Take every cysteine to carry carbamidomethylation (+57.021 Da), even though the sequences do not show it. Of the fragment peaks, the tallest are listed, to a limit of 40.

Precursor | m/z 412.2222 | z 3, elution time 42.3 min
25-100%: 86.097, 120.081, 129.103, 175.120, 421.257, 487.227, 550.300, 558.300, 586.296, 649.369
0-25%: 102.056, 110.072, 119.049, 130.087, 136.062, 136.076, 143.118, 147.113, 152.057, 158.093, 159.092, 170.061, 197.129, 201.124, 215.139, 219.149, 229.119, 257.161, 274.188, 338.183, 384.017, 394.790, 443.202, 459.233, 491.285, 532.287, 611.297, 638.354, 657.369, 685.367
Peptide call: RDGTGVVEFVR (0.99)
Mods: none
Molecular formula: C53H87N17O17
Precursor mass error: -1.5 ppm
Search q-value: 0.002
Protein: Serine/arginine-rich splicing factor 1 (SRSF1, Q07955)
Protein positions: 154-164
Neutral mass: 1233.645 Da
Cleavage: one end was not made by the enzyme
Residues whose order the peaks leave open: R1-G5
Annotation: 175.120 is y1 | 274.188 is y2 | 421.257 is y3 | 550.300 is y4 | 649.369 is y5 | 487.227 is b5 | 586.296 is b6 | 685.367 is b7 | 158.093 is y1-17 | 257.161 is y2-17 | 532.287 is y4-18 | 459.233 is a5 | 558.300 is a6 | 657.369 is a7 | 201.124 is int VE-28 | 229.119 is int VE | 102.056 is imm(E) | 120.081 is imm(F)

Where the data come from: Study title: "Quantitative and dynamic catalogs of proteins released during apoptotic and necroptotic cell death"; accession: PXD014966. In terms of species, the sample is from Homo sapiens. Digestion: trypsin. Fragmentation mode: HCD.